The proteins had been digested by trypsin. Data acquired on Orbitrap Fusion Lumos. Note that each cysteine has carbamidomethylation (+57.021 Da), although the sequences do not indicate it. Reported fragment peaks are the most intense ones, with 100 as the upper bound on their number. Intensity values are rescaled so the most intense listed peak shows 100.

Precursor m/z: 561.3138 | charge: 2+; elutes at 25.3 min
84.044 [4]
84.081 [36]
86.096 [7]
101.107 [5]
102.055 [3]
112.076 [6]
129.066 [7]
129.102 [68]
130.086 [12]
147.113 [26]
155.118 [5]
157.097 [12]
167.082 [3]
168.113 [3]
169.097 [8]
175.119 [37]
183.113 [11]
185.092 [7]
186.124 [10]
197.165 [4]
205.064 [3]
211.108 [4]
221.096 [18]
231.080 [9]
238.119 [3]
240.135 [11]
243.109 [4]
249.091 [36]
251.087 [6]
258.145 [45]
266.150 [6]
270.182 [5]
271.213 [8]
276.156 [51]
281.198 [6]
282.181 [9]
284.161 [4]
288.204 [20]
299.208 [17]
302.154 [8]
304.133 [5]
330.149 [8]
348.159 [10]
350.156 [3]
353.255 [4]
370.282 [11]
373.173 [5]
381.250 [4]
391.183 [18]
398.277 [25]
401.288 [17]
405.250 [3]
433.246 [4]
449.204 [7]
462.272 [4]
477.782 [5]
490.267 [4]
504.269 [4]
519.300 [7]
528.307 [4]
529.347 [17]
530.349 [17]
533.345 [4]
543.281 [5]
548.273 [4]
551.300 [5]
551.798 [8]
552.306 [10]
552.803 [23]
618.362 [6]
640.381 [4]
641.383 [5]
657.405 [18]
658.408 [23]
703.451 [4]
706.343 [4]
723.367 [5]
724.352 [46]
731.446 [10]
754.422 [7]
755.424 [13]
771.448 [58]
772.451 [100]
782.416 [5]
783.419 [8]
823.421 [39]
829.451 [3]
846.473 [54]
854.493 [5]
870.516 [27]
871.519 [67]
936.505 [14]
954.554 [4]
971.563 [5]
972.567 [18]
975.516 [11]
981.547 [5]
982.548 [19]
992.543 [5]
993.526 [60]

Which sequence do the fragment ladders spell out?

The precursor at m/z 561.3138, charge 2+, has a neutral mass of 1120.613 Da.

Starting from water plus a proton (19.018), the y series reads from the C-terminus:
y1 147.113: +128.095 = K
y2 276.156: +129.043 = E
y3 391.183: +115.027 = maybe D
y4 504.269: +113.086 = L/I
y6 724.352: +220.083 = maybe G + Y; order not shown
y7 823.421: +99.069 = V
y8 936.505: +113.084 = L/I
y9 993.526: +57.021 = G
The whole peptide (MH+) lies 128.09 above the last y ion, matching K

The b ions, taken from the N-terminus, build up from a proton (1.007):
b2 186.124: +185.117 = maybe G + K; order not shown
b3 299.208: +113.084 = L/I
b4 398.277: +99.069 = V
b6 618.362: +220.085 = maybe G + Y; order not shown
b7 731.446: +113.084 = L/I
b8 846.473: +115.027 = maybe D
b9 975.516: +129.043 = E
Mass difference, last b ion to MH+ minus H2O: 128.09 = K

Sequence with mass gaps: KGLV(220.085 Da)L(115.027 Da)EK. Each L may be isoleucine.

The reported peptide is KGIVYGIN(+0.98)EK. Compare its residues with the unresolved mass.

YG weighs 220.085, for the gap of 220.085.
N(+0.98) weighs 115.027, for the gap of 115.027.
Its calculated mass is 1120.613 Da, and the precursor gives 1120.613.

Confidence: 0.99
Peak annotations: 84.044 E-H2O immonium, 84.081 K-NH3 immonium, 86.096 L/I immonium, 101.107 a1, 102.055 E immonium, 129.102 y1-H2O, 130.086 y1-NH3, 147.113 y1, 168.113 b2-H2O, 169.097 b2-NH3, 186.124 b2, 258.145 y2-H2O, 270.182 GIV internal, 271.213 a3, 276.156 y2, 281.198 b3-H2O, 282.181 b3-NH3, 299.208 b3, 370.282 a4, 373.173 y3-H2O, 381.250 b4-NH3, 391.183 y3, 398.277 b4, 433.246 GIVY internal, 449.204 YGIN(+0.98) internal, 504.269 y4, 543.281 y5-H2O, 552.306 precursor-H2O^2, 552.803 precursor-NH3^2, 618.362 b6, 703.451 a7, 706.343 y6-H2O, 724.352 y6, 731.446 b7, 823.421 y7, 829.451 b8-NH3, 846.473 b8, 936.505 y8, 975.516 b9, 993.526 y9